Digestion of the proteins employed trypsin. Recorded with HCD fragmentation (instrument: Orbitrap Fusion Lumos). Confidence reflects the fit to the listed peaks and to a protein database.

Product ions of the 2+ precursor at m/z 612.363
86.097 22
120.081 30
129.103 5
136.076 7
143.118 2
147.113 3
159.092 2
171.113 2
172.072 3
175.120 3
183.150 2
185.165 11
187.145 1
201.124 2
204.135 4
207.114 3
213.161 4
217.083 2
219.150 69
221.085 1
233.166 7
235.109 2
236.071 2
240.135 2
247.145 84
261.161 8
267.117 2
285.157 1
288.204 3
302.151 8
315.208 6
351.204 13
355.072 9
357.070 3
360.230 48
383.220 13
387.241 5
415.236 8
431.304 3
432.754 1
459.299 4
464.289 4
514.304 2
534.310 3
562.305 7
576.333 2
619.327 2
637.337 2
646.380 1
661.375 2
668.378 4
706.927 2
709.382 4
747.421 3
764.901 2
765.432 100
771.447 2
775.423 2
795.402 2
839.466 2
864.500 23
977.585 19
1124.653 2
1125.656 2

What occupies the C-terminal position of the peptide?
Lysine, symbol K.

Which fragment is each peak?
147.113 y1 +K; 204.135 y2 +G; 351.204 y3 +F; 464.289 y4 +I; 668.378 y6 +GF; 765.432 y7 +P; 383.220 y7 2+; 864.500 y8 +V; 432.754 y8 2+; 977.585 y9 +I; 1124.653 y10 +F; 247.145 b2 +VF; 360.230 b3 +I; 459.299 b4 +V; 129.103 y1-H2O; 219.150 a2; 431.304 a4; 185.165 int(IV-CO); 213.161 int(IV); 233.166 int(FI-CO); 261.161 int(FI); 302.151 int(PGF); 415.236 int(PGFI); 562.305 int(PGFIF); 619.327 int(PGFIFG); 86.097 imm L/I; 120.081 imm F; 1125.656 y10 iso1

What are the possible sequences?
1. VFIVPGFIFGK 99%